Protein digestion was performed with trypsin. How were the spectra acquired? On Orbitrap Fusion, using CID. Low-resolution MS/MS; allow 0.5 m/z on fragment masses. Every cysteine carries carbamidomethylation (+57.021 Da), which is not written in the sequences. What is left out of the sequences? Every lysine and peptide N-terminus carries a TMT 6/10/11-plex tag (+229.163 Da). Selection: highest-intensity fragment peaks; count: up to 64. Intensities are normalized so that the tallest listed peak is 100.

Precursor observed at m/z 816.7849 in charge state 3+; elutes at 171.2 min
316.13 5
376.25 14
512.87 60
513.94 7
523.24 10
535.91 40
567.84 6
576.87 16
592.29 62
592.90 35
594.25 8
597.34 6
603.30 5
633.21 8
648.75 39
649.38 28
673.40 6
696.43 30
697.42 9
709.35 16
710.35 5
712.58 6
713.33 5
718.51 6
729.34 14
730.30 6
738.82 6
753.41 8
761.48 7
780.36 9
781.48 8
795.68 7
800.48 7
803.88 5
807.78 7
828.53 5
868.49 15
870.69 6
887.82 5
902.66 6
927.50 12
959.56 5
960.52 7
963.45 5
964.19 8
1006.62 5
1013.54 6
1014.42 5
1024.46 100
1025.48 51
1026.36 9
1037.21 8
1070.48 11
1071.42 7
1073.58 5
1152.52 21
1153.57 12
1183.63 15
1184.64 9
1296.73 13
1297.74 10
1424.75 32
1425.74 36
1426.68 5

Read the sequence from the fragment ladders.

With a charge of 3+, the precursor at m/z 816.7849 amounts to 2447.333 Da as a neutral molecule.

y ladder, read from the C-terminal end, beginning with water plus a proton (19.018):
y1 376.25: +357.23 = K(+229.16)
y2 523.24: +146.99 = tentatively F, or M(+15.99)
y3 594.25: +71.01 = A
y4 709.35: +115.10 = D
y5 780.36: +71.01 = A
y6 927.50: +147.14 = F
y7 1024.46: +96.96 = P
y8 1152.52: +128.06 = Q
How far from the last y ion to MH+? 1295.82 = an open gap

We read the b series from the N-terminus, starting from a proton (1.007):
b ion 597.34: +596.33 = an open gap
b ion 696.43: +99.09 = V
b ion 753.41: +56.98 = G
b ion 1013.54: +260.13 = a gap (could be E + M, or F + L/I, or L/I + M(+15.99), or P + Y, in either order)
b ion 1070.48: +56.94 = G
b ion 1183.63: +113.15 = L/I
b ion 1296.73: +113.10 = L/I
b ion 1424.75: +128.02 = Q

These steps get as far as (596.33 Da)VG(260.13 Da)GLLQPFADA(146.99 Da)K, leaving the gaps open. Leu and Ile weigh the same, so both are written L.

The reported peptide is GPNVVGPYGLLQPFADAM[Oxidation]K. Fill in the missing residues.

[TMT6plex]-GPNV accounts for the 596.33 gap (calc. 596.349).
PY accounts for the 260.13 gap (calc. 260.116).
M[Oxidation] accounts for the 146.99 gap (calc. 147.035).
The peptide's calculated mass is 2447.329 Da.

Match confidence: 0.99
Ion assignments: y1 = 376.25 | y7++ = 512.87 | y2 = 523.24 | b9++ = 535.91 | y8++ = 576.87 | b10++ = 592.29 | y3 = 594.25 | b4 = 597.34 | y9++ = 633.21 | b11++ = 648.75 | b5 = 696.43 | b5 M+1 = 697.42 | y4 = 709.35 | y4 M+1 = 710.35 | y11++ = 718.51 | b6 = 753.41 | b13++ = 761.48 | y5 = 780.36 | b15++ = 870.69 | y6 = 927.50 | b17++ = 963.45 | b8 = 1013.54 | y7 = 1024.46 | y7 M+1 = 1025.48 | b18++ = 1037.21 | b9 = 1070.48 | b9 M+1 = 1071.42 | y8 = 1152.52 | y8 M+1 = 1153.57 | b10 = 1183.63 | b10 M+1 = 1184.64 | b11 = 1296.73 | b11 M+1 = 1297.74 | b12 = 1424.75 | b12 M+1 = 1425.74